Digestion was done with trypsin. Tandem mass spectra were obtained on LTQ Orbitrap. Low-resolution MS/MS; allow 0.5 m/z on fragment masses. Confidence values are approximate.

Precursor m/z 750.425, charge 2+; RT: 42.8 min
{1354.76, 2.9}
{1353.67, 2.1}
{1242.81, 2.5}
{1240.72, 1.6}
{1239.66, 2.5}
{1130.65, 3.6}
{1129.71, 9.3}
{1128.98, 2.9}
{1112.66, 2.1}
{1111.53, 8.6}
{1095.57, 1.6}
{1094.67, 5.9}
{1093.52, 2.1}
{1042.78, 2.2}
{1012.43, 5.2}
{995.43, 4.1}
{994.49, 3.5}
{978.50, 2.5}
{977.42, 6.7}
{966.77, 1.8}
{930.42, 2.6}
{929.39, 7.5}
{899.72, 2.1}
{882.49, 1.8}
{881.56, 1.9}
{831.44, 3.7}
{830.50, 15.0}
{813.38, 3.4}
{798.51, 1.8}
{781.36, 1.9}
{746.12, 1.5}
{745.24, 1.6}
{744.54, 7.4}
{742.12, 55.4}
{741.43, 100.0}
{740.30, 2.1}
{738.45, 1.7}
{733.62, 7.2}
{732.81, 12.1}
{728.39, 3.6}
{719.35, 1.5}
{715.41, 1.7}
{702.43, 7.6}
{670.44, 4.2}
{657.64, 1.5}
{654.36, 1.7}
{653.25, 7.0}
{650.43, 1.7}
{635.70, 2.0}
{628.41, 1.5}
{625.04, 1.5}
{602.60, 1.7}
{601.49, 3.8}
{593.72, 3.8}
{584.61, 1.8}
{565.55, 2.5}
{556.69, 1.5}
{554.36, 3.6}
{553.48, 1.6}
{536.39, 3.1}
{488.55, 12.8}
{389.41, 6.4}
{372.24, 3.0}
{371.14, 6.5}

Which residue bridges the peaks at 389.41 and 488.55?
The residue matching the gap of 99.14 is valine (V), residue mass 99.07.

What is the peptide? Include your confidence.
QEISLVQTIVQNK (0.99)

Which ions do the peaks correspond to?
389.41 -> y3 | 488.55 -> y4 | 554.36 -> b5-NH3 | 565.55 -> y10^2+ | 601.49 -> y5 | 602.60 -> y5 iso1 | 653.25 -> b6-NH3 | 654.36 -> b6-NH3 iso1 | 670.44 -> b6 | 702.43 -> y6 | 741.43 -> p-H2O^2+ | 813.38 -> y7-NH3 | 830.50 -> y7 | 831.44 -> y7 iso1 | 994.49 -> b9-H2O | 995.43 -> b9-NH3 | 1012.43 -> b9 | 1042.78 -> y9 | 1093.52 -> b10-H2O | 1094.67 -> b10-NH3 | 1095.57 -> b10-NH3 iso1 | 1111.53 -> b10 | 1129.71 -> y10 | 1130.65 -> y10 iso1 | 1239.66 -> b11 | 1240.72 -> b11 iso1 | 1242.81 -> y11 | 1354.76 -> y12-NH3

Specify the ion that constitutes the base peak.
The ion p-H2O^2+ gives the peak at m/z 741.43; it corresponds to the whole peptide after loss of water.

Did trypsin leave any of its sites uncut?
None present.

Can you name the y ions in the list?
y3, y4, y5, y6, y7, y9, y10 and y11.